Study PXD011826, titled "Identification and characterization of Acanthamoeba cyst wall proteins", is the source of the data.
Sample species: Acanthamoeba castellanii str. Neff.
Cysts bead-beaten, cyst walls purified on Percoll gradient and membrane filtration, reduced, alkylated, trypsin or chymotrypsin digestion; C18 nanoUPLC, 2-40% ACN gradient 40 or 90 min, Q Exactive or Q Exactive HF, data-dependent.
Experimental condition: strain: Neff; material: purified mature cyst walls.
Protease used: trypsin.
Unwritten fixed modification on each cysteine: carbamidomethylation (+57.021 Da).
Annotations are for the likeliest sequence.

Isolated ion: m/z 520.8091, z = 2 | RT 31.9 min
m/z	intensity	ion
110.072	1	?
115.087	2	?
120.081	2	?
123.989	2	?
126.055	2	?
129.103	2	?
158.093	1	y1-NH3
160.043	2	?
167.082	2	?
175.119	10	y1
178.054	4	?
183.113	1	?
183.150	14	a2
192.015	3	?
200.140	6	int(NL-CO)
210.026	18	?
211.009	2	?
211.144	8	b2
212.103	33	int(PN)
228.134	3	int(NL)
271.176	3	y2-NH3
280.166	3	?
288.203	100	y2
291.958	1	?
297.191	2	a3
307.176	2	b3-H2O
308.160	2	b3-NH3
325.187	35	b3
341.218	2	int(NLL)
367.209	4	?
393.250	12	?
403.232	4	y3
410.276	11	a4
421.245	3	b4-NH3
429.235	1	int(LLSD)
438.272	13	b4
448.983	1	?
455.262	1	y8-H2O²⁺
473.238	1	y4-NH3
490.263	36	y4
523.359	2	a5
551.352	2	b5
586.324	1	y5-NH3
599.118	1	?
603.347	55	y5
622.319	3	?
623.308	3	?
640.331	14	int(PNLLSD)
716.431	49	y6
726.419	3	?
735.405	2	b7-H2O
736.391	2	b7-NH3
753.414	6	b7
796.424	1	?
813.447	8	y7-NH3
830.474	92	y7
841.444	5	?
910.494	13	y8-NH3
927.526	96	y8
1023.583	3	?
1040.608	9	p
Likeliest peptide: LPNLLSDIR
How sure: 99%
Molecular formula: C46H81N13O14
Theoretical neutral mass: 1039.6026 Da
Error: +1.0 ppm
Cleavages seen: 8 of 8
Species: Acanthamoeba castellanii
Precursor neutral mass: 1039.604 Da
Order not shown by the fragments: none